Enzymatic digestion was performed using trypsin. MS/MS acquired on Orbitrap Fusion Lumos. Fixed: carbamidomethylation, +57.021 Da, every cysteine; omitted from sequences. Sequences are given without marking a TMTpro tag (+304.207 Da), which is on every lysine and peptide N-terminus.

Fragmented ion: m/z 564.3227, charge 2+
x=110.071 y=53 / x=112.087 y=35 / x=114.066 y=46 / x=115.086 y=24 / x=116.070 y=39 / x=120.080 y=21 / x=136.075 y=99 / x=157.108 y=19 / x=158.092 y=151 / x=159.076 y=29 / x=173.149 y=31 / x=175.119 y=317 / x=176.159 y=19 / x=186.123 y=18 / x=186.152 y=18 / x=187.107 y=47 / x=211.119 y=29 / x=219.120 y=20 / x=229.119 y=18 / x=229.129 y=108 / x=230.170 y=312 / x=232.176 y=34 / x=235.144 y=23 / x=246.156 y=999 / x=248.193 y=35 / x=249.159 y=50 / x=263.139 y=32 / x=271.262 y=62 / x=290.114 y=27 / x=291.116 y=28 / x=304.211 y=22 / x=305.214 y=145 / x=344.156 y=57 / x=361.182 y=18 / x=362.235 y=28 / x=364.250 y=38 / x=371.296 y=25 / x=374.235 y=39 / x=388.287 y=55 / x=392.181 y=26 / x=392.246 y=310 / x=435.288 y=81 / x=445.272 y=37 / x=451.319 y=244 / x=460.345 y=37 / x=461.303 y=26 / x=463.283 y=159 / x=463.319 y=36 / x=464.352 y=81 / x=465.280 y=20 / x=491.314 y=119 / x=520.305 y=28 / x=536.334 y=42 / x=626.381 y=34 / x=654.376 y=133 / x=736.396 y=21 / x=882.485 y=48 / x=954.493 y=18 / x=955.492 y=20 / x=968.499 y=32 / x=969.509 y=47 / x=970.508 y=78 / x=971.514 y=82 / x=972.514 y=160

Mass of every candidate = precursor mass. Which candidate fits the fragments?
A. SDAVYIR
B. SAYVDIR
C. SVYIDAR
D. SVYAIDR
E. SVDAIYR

C

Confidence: 0.99
Ions assigned: 175.119 (y1); 246.156 (y2); 361.182 (y3); 736.396 (y6); 392.246 (b1); 491.314 (b2); 654.376 (b3); 882.485 (b5); 157.108 (y1-H2O); 158.092 (y1-NH3); 229.129 (y2-NH3); 344.156 (y3-NH3); 364.250 (a1); 463.319 (a2); 626.381 (a3); 229.119 (ID internal); 235.144 (VY-CO internal); 263.139 (VY internal); 392.181 (YID internal); 112.087 (imm(R-NH3)); 136.075 (imm(Y)); 305.214 (tag ion)